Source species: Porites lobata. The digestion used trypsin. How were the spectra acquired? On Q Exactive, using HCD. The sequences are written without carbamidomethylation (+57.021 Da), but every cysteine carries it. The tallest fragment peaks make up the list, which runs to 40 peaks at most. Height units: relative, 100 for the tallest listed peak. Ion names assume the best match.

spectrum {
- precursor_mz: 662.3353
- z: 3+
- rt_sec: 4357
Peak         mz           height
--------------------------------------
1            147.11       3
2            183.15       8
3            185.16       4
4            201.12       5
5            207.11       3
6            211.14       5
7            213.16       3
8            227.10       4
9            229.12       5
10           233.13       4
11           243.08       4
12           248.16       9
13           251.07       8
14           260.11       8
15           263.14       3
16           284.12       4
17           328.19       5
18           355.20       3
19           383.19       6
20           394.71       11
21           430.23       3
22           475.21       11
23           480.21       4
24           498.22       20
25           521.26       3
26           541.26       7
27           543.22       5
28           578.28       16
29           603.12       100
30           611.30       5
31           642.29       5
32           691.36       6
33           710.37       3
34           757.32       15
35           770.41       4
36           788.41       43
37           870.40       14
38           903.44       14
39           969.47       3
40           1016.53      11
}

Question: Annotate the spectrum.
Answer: {"y1": 147.11, "int. PL-CO": 183.15, "int. IV-CO": 185.16, "int. DI-CO": 201.12, "int. PL": 211.14, "int. IV": 213.16, "int. PE": 227.10, "int. DI": 229.12, "y2": 248.16, "b2": 260.11, "int. PEG": 284.12, "int. VDI": 328.19, "int. PEGV": 383.19, "y8(2+)": 394.71, "int. PEGVD": 498.22, "y5": 521.26, "int. PLGGTD": 541.26, "b5": 543.22, "y6": 578.28, "int. PEGVDI": 611.30, "b6": 642.29, "y7": 691.36, "b7": 757.32, "y8-H2O": 770.41, "y8": 788.41, "b8": 870.40, "y9": 903.44, "b9": 969.47, "y10": 1016.53}

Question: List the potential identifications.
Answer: VCPEGVDIVLDPLGGTDTK (0.99)

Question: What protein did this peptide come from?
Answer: Enoyl reductase (ER) domain-containing protein (PLOB_00011468, A0ABN8QZ56), residues 241 to 259.

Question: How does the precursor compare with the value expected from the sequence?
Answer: m/z calculated: 662.3347. Resulting error: +0.9 ppm.

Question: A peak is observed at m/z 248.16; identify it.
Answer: Assignment for m/z 248.16: y2, i.e. the last 2 residues (TK), charge 1+.

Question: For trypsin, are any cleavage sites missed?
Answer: None present.